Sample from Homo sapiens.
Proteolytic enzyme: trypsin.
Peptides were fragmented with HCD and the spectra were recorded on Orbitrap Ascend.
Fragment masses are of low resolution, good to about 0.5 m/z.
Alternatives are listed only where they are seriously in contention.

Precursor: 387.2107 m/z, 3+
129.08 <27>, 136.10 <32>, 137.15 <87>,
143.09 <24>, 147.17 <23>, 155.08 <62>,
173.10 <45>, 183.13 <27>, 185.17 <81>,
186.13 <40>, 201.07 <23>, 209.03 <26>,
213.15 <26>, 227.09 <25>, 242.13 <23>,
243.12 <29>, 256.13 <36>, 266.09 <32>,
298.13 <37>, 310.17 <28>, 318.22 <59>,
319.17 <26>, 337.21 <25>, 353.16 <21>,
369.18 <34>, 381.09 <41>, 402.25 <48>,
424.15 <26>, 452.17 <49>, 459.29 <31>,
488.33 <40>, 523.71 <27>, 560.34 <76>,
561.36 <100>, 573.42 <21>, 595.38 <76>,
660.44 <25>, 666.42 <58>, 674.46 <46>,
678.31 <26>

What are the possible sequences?
  LDGAHAPELTK(+8) - 99%

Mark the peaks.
{"y1": 155.08, "a2": 201.07, "y2": 256.13, "y5^2+": 298.13, "y3": 369.18, "y7^2+": 402.25, "y10^2+": 523.71, "y5": 595.38, "y6": 666.42}

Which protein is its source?
Glutaredoxin-3 (GLRX3, O76003), residues 100 to 110.